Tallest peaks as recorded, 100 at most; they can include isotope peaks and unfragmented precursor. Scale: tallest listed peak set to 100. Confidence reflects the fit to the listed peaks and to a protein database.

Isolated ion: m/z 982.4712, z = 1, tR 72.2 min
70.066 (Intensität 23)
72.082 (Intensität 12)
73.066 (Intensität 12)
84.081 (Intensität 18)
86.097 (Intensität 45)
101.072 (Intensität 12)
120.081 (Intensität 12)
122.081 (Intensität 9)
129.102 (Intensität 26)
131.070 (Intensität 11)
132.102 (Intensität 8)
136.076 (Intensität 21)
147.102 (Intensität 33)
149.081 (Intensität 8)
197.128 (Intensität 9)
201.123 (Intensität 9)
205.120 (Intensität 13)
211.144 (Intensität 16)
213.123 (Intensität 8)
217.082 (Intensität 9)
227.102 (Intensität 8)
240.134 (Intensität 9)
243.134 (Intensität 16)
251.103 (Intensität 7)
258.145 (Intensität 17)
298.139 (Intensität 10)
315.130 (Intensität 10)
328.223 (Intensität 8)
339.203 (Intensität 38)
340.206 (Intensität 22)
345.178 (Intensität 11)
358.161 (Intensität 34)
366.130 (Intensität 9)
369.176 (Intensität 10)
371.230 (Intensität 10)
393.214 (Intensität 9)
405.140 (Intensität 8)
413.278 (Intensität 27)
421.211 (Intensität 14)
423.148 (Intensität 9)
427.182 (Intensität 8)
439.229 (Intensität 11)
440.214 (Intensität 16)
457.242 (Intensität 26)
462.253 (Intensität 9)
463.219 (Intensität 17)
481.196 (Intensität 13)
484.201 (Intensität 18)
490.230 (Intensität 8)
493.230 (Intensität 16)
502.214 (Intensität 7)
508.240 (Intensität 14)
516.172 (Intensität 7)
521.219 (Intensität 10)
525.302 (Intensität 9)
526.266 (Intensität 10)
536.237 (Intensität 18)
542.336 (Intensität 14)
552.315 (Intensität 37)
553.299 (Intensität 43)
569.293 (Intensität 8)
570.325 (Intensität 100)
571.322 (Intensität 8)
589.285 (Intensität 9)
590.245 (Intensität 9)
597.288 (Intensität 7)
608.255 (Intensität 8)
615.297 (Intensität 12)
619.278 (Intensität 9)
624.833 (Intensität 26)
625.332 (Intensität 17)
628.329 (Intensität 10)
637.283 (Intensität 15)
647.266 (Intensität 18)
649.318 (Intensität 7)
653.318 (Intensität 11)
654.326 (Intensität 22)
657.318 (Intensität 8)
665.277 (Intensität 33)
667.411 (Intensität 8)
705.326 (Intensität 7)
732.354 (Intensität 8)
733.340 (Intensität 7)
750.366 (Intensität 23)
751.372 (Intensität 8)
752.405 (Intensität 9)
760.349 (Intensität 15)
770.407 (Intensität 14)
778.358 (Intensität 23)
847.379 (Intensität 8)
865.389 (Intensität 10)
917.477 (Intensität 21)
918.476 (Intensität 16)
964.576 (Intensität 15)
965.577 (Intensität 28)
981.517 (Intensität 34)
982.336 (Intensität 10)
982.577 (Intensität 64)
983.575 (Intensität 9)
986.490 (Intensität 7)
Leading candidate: LEDYSGLSV 0.99
Mods: none
Formula: C43H67N9O17
Theoretical neutral mass: 981.4655 Da
Share of listed intensity explained: 22%
Neutral mass: 981.464 Da
Residues whose order the peaks leave open: L1-E2
Matched peaks:
* 205.12 = y2
* 462.25 = y5
* 243.13 = b2
* 358.16 = b3
* 521.22 = b4
* 608.26 = b5
* 665.28 = b6
* 778.36 = b7
* 865.39 = b8
* 590.25 = b5-H2O
* 647.27 = b6-H2O
* 760.35 = b7-H2O
* 847.38 = b8-H2O
* 493.23 = a4
* 637.28 = a6
* 750.37 = a7
* 72.08 = imm V
* 86.10 = imm L/I
* 136.08 = imm Y
* 751.37 = a7 iso1

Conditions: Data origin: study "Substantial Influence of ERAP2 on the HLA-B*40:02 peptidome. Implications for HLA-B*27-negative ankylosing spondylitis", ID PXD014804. The sample originates from Homo sapiens. No digest: the peptides were measured without adding a protease. The instrument in this experiment was Q Exactive; ions were fragmented by HCD.